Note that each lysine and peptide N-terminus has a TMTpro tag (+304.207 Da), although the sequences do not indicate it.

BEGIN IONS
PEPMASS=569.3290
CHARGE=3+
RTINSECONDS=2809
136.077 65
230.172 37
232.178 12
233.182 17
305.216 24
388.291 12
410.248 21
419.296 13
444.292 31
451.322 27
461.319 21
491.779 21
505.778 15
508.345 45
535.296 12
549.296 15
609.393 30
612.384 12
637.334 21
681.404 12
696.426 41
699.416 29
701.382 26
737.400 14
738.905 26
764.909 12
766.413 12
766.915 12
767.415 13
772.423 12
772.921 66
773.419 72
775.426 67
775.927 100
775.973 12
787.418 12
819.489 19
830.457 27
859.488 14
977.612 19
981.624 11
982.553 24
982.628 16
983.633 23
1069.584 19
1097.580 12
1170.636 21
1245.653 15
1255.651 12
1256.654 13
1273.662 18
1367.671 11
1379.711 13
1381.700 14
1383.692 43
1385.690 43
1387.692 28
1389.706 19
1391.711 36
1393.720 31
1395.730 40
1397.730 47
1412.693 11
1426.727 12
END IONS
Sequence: RPASMYSTGK, 0.99
Mods: only the fixed ones
Error: +10.2 ppm
Matched intensity: 27%
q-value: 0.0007
Measured neutral mass: 1704.965 Da
Fragment annotation:
136.077,immonium Y
305.216,tag ion
451.322,y1+
461.319,b1+
505.778,b6++
508.345,y2+
549.296,b7++
609.393,y3+
612.384,b3-NH3+
696.426,y4+
699.416,b4-NH3+
830.457,b5-NH3+
859.488,y5+
1069.584,a7+
1097.580,b7+
1245.653,y9+
1255.651,b9+
1256.654,b9+ isotope

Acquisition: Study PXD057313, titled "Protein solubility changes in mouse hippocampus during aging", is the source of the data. The sample is from Mus musculus. Experimental condition: run type: fraction series; material: hippocampus; fraction: 8. The protease used was trypsin. Precursors were fragmented using HCD; instrument: Orbitrap Exploris 480.